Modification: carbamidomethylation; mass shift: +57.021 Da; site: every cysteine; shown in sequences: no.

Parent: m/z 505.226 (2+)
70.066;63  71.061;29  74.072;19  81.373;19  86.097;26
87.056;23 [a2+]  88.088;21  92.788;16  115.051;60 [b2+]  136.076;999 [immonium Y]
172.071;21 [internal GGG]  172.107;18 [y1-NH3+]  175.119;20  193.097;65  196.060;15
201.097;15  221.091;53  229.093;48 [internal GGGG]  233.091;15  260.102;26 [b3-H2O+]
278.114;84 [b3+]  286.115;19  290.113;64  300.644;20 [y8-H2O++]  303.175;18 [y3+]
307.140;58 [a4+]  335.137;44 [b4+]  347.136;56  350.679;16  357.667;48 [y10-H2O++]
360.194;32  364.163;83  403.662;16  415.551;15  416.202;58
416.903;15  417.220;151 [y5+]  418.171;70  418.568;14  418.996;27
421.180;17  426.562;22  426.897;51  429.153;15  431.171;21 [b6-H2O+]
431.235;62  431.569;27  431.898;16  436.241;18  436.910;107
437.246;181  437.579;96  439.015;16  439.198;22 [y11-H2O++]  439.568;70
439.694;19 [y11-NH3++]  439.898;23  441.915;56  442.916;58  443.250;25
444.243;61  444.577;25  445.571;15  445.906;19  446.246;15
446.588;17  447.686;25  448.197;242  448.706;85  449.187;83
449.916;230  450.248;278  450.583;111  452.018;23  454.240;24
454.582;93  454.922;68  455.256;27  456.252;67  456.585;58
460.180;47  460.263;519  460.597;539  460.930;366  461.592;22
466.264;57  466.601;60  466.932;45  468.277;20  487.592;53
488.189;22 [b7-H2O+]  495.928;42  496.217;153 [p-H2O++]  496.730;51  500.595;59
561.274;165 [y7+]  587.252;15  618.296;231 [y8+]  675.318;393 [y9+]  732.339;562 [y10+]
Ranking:
- GGYGGGGSGGGGR(+14.02) | 99%
Mods: methylation on R13 | Formula: C39H60N16O16 | Explained intensity: 38% | Backbone bonds with an ion: 7 of 12 | Measured neutral mass: 1008.437 Da | Residues the ladder does not order: G7-S8, G11-R13

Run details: Sampled organism(s): Homo sapiens. The peptides result from digestion with trypsin. Peptide fragmentation: HCD.